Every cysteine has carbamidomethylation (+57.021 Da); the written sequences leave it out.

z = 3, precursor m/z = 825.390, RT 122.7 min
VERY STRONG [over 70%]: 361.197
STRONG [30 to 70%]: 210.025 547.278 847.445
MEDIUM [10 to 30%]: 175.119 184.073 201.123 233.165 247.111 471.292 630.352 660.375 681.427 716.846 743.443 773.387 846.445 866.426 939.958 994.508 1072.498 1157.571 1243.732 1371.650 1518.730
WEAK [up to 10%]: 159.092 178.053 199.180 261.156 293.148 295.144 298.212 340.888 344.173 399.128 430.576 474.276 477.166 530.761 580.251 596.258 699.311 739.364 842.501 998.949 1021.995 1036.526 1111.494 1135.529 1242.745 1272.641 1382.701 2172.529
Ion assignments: 159.092 = immonium W, 175.119 = y1, 344.173 = y2-NH3, 361.197 = y2, 530.761 = y8 2+, 716.846 = y12 2+, 773.387 = y13 2+, 866.426 = y14 2+, 939.958 = y15 2+, 1135.529 = y18 2+
Call: GFNNYFWIGLSDRELEGDWR
Confidence in the match: highly likely
PTMs: none
Monoisotopic mass: 2473.1451 Da
Share of listed intensity explained: 29%
Bond coverage: 8 of 19
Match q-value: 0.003
Precursor neutral mass: 2473.148 Da
Specificity: one end was not made by the enzyme
Stretches of unproven order: G1-F2, N3-Y5, G9-D12, R13-D18

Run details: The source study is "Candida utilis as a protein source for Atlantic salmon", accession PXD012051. The material is from Salmo salar. Recorded for this sample: material: blood plasma. Digested with trypsin. Instrument used: Q Exactive.